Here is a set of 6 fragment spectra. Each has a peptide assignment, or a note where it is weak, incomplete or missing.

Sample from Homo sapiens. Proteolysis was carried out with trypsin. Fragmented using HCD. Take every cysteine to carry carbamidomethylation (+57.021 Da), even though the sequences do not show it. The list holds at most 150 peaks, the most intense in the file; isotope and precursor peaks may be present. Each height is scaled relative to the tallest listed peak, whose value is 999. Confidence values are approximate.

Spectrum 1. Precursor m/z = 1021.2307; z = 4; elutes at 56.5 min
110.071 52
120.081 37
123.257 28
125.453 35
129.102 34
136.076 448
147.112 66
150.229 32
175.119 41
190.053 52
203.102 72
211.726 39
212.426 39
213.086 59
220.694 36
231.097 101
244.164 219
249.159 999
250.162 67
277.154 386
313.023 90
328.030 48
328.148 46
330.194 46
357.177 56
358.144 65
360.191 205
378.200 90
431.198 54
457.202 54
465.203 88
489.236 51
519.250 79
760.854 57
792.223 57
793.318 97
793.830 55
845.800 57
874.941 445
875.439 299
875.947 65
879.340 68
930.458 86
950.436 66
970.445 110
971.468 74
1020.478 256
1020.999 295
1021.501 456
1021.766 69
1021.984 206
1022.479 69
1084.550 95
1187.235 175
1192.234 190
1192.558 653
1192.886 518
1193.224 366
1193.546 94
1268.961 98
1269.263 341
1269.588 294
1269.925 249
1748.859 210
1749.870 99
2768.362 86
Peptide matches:
  YITEPEMVFEEHEVNEDIQPMTAFESEKEIELPK selected as M+1 [tentative, 60%]
  other [tentative, 40%]
Annotation: 147.112 y_1, 244.164 y_2, 1748.859 y_15, 874.941 y_15 2+, 1192.234 y_30 3+, 277.154 b_2, 378.200 b_3, 129.102 y_1-H2O, 930.458 y_16-NH3 2+, 360.191 b_3-H2O, 489.236 b_4-H2O, 249.159 a_2, 203.102 internal TE-CO, 213.086 internal TE-H2O, 231.097 internal TE, 328.148 internal TEP, 357.177 internal DIQ, 358.144 internal PEM, 110.071 H immonium, 120.081 F immonium, 136.076 Y immonium, 250.162 a_2 isotope, 875.439 y_15 2+ isotope, 875.947 y_15 2+ 2nd isotope, 1192.558 y_30 3+ isotope, 1192.886 y_30 3+ 2nd isotope, 1193.224 y_30 3+ 3rd isotope, 1749.870 y_15 isotope

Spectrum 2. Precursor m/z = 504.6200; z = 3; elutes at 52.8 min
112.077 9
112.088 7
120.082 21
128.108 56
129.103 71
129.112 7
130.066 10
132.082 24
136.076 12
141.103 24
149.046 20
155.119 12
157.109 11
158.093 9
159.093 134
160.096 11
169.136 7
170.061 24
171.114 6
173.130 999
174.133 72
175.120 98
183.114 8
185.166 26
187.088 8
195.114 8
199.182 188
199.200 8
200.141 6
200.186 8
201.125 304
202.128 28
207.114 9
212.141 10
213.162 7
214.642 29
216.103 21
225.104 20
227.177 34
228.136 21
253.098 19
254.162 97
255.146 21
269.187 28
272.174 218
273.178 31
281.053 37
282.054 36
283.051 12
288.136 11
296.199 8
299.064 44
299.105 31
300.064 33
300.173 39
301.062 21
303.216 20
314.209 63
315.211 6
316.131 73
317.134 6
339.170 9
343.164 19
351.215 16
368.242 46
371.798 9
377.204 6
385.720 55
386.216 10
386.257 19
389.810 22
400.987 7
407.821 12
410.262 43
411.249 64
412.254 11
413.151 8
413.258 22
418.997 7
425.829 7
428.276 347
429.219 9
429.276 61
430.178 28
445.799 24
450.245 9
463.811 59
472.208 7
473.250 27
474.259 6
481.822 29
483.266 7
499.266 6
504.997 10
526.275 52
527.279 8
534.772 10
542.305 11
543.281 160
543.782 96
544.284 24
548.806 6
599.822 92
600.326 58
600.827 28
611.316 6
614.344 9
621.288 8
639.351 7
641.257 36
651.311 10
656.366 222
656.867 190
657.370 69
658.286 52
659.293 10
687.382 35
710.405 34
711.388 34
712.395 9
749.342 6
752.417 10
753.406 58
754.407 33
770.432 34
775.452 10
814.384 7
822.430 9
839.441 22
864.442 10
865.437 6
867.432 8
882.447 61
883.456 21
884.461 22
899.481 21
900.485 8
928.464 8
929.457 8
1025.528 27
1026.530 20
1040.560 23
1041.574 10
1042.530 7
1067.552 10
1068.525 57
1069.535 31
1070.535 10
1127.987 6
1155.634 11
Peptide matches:
  TVLIWENLDRPR [firm, 99%]
Calculated mass: 1510.8256 Da
Precursor error: +8.3 ppm
Bonds covered: 8 of 11
From protein: Low-density lipoprotein receptor-related protein 4 (LRP4, O75096)
Location: 851-862
Annotation: 175.120 y_1, 272.174 y_2, 428.276 y_3, 214.642 y_3 2+, 770.432 y_6, 385.720 y_6 2+, 899.481 y_7, 450.245 y_7 2+, 543.281 y_8 2+, 599.822 y_9 2+, 656.366 y_10 2+, 201.125 b_2, 314.209 b_3, 157.109 y_1-H2O, 158.093 y_1-NH3, 254.162 y_2-H2O, 255.146 y_2-NH3, 410.262 y_3-H2O, 411.249 y_3-NH3, 526.275 y_4-NH3, 752.417 y_6-H2O, 753.406 y_6-NH3, 377.204 y_6-NH3 2+, 882.447 y_7-NH3, 1068.525 y_8-NH3, 534.772 y_8-NH3 2+, 183.114 b_2-H2O, 296.199 b_3-H2O, 839.441 b_7-NH3, 1067.552 b_9-NH3, 173.130 a_2, 185.166 internal VL-CO, 199.182 internal LI-CO, 200.141 internal NL-CO, 213.162 internal VL, 227.177 internal LI, 228.136 internal NL, 288.136 internal WE-CO, 300.173 internal IW, 316.131 internal WE, 343.164 internal NLD, 413.258 internal LIW, 429.219 internal IWE, 430.178 internal WEN, 472.208 internal ENLD, 499.266 internal NLDR, 542.305 internal LIWE, 112.088 R-NH3 immonium, 159.093 W immonium, 160.096 W immonium isotope, 174.133 a_2 isotope, 200.186 internal LI-CO isotope, 202.128 b_2 isotope, 273.178 y_2 isotope, 315.211 b_3 isotope, 317.134 internal WE isotope, 412.254 y_3-NH3 isotope, 429.276 y_3 isotope, 527.279 y_4-NH3 isotope, 543.782 y_8 2+ isotope, 544.284 y_8 2+ 2nd isotope, 600.326 y_9 2+ isotope, 600.827 y_9 2+ 2nd isotope, 656.867 y_10 2+ isotope, 657.370 y_10 2+ 2nd isotope, 754.407 y_6-NH3 isotope, 883.456 y_7-NH3 isotope, 884.461 y_7-NH3 2nd isotope, 900.485 y_7 isotope, 1069.535 y_8-NH3 isotope, 1070.535 y_8-NH3 2nd isotope

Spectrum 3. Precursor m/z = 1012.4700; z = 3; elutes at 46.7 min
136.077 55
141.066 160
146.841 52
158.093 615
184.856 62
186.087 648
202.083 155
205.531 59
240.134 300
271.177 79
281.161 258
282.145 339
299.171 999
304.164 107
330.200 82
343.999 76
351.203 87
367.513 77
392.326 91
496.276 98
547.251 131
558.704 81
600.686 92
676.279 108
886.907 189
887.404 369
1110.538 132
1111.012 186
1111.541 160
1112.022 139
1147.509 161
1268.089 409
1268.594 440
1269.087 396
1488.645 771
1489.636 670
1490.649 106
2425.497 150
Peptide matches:
  NAIN[Deamidated]SPMSPALVDVHPEDTQLEENEER [tentative, 55%]
  NAINSPMSPALVDVHPEDTQLEENEER selected as M+1 [speculative, 30%]
The extra dalton could be deamidation or an isotope peak.
From protein: Beta-parvin (PARVB, Q9HBI1)
Location: 47-73
Annotation (first sequence): 304.164 y_2, 547.251 y_4, 676.279 y_5, 1147.509 y_9, 1488.645 y_12, 1110.538 y_19 2+, 1268.089 y_22 2+, 186.087 b_2, 299.171 b_3, 281.161 b_3-H2O, 282.145 b_3-NH3, 158.093 a_2, 271.177 a_3, 496.276 internal PALVD, 1268.594 y_22 2+ isotope, 1269.087 y_22 2+ 2nd isotope, 1489.636 y_12 isotope, 1490.649 y_12 2nd isotope

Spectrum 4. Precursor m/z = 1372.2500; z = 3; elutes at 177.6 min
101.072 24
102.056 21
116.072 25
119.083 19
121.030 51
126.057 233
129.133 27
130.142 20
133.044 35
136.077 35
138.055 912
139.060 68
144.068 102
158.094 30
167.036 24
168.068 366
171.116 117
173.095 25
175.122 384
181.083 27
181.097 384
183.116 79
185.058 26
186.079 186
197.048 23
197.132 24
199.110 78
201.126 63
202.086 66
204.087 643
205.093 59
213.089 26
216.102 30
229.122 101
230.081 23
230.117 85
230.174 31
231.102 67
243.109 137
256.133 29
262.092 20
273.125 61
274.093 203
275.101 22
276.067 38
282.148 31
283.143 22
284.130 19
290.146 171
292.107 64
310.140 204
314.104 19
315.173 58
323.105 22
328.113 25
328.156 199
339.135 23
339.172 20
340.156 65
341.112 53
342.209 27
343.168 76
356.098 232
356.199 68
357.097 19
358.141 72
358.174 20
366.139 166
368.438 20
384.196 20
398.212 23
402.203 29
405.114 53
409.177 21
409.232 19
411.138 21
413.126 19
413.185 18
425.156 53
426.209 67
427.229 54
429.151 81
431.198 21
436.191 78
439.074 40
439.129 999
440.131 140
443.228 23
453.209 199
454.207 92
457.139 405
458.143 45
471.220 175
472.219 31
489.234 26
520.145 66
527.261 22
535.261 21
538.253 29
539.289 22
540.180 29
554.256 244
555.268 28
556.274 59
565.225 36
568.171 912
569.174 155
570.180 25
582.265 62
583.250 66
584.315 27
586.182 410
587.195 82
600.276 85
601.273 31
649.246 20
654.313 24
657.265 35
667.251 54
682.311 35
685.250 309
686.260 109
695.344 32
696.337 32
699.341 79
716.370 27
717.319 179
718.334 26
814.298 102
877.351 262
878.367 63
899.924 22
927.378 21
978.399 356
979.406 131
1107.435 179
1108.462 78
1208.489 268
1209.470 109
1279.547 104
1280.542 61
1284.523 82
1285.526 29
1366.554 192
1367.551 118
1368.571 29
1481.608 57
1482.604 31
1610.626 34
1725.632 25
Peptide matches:
  CDPTEVELDNQIVTATQSNICDEDSATETCYTYDR selected as M+1 [fair, 70%]
  CDPTEVELDNQIVTATQSN[Deamidated]ICDEDSATETCYTYDR [speculative, 5%]
  CDPTEVELDN[Deamidated]QIVTATQSNICDEDSATETCYTYDR [speculative, 5%]
  other [speculative, 20%]
Annotation (first sequence): 175.122 y_1, 290.146 y_2, 453.209 y_3, 554.256 y_4, 717.319 y_5, 877.351 y_6, 978.399 y_7, 1107.435 y_8, 1208.489 y_9, 1366.554 y_11, 1610.626 y_13, 276.067 b_2, 158.094 y_1-NH3, 133.044 a_1, 443.228 internal QSNI, 471.220 internal LDNQ, 101.072 Q immonium, 102.056 E immonium, 136.077 Y immonium, 472.219 internal LDNQ isotope, 979.406 y_7 isotope, 1367.551 y_11 isotope

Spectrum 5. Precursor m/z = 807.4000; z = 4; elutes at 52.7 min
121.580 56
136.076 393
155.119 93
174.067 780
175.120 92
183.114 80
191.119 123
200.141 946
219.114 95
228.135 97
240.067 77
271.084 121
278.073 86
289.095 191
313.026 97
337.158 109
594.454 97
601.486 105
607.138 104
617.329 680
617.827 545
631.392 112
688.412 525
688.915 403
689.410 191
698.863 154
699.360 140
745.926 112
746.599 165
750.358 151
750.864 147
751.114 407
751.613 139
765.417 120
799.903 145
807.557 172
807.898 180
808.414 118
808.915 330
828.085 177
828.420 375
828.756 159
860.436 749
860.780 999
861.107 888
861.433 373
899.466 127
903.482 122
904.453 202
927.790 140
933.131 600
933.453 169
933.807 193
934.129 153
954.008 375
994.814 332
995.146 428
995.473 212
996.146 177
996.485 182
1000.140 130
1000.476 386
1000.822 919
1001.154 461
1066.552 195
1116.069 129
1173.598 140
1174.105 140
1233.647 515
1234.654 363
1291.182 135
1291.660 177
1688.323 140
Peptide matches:
  NLWSM[Oxidation]PHDVSHTEADDDRTLYNLIVIR [good, 90%]
Calculated mass: 3225.5513 Da
Precursor error: +6.1 ppm
Bonds covered: 8 of 26
From protein: Melanoregulin (MREG, Q8N565)
Location: 51-77
Annotation: 175.120 y_1, 688.412 y_11 2+, 745.926 y_12 2+, 903.482 y_15 2+, 954.008 y_16 2+, 828.085 y_21 3+, 860.436 y_22 3+, 1000.476 y_25 3+, 228.135 b_2, 200.141 a_2, 136.076 Y immonium, 688.915 y_11 2+ isotope, 689.410 y_11 2+ 2nd isotope, 828.420 y_21 3+ isotope, 828.756 y_21 3+ 2nd isotope

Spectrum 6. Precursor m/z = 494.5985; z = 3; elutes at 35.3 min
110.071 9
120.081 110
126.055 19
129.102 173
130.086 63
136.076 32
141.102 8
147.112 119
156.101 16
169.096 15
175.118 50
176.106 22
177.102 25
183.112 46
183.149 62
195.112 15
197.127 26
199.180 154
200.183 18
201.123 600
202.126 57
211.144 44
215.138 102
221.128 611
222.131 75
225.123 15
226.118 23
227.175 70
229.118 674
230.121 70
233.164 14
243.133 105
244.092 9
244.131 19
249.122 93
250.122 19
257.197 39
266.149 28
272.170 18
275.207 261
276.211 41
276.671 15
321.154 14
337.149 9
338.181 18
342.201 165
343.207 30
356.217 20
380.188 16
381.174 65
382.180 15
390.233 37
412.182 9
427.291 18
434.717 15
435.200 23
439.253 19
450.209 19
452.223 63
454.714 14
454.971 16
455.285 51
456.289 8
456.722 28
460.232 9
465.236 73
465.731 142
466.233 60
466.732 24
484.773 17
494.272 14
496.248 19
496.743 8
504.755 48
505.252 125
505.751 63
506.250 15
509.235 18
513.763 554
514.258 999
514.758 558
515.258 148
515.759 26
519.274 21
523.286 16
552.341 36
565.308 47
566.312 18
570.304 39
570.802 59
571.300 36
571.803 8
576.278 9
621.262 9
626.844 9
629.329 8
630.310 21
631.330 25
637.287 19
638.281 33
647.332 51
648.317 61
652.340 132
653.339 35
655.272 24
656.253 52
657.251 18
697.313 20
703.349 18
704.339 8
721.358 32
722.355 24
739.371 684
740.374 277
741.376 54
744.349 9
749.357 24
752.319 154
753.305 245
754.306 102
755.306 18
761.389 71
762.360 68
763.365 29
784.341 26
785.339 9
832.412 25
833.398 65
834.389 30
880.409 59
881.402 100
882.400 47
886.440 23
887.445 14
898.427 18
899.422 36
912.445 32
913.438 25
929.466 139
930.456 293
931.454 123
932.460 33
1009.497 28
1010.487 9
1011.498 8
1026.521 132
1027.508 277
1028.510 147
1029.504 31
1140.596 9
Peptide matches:
  VEILPPAN[Deamidated]QEDKK [tentative, 55%]
  VEILPPANQ[Deamidated]EDKK [tentative, 40%]
Localization is not certain.
From protein: Nucleoplasmin-2 (NPM2, Q86SE8)
Location: 62-74
Annotation (first sequence): 147.112 y_1, 275.207 y_2, 390.233 y_3, 519.274 y_4, 647.332 y_5, 762.360 y_6, 833.398 y_7, 930.456 y_8, 465.731 y_8 2+, 1027.508 y_9, 514.258 y_9 2+, 1140.596 y_10, 570.802 y_10 2+, 229.118 b_2, 342.201 b_3, 455.285 b_4, 552.341 b_5, 129.102 y_1-H2O, 130.086 y_1-NH3, 257.197 y_2-H2O, 629.329 y_5-H2O, 630.310 y_5-NH3, 744.349 y_6-H2O, 912.445 y_8-H2O, 456.722 y_8-H2O 2+, 1009.497 y_9-H2O, 1010.487 y_9-NH3, 505.252 y_9-H2O 2+, 201.123 a_2, 427.291 a_4, 141.102 internal PA-CO, 169.096 internal PA, 183.149 internal LP-CO, 195.112 internal PP, 199.180 internal IL-CO, 211.144 internal LP, 215.138 internal EI-CO, 225.123 internal EI-H2O, 227.175 internal IL, 243.133 internal EI, 244.092 internal N[Deamidated]Q, 266.149 internal PPA, 356.217 internal EIL, 381.174 internal PPAN[Deamidated], 412.182 internal PAN[Deamidated]Q, 509.235 internal PPAN[Deamidated]Q, 638.281 internal PPAN[Deamidated]QE, 656.253 internal PAN[Deamidated]QED, 200.183 internal IL-CO isotope, 202.126 a_2 isotope, 230.121 b_2 isotope, 276.211 y_2 isotope, 343.207 b_3 isotope, 382.180 internal PPAN[Deamidated] isotope, 456.289 b_4 isotope, 466.233 y_8 2+ isotope, 466.732 y_8 2+ 2nd isotope, 505.751 y_9-H2O 2+ isotope, 506.250 y_9-H2O 2+ 2nd isotope, 514.758 y_9 2+ isotope, 515.258 y_9 2+ 2nd isotope, 515.759 y_9 2+ 3rd isotope, 571.300 y_10 2+ isotope, 571.803 y_10 2+ 2nd isotope, 657.251 internal PAN[Deamidated]QED isotope, 763.365 y_6 isotope, 931.454 y_8 isotope, 932.460 y_8 2nd isotope, 1011.498 y_9-NH3 isotope, 1028.510 y_9 isotope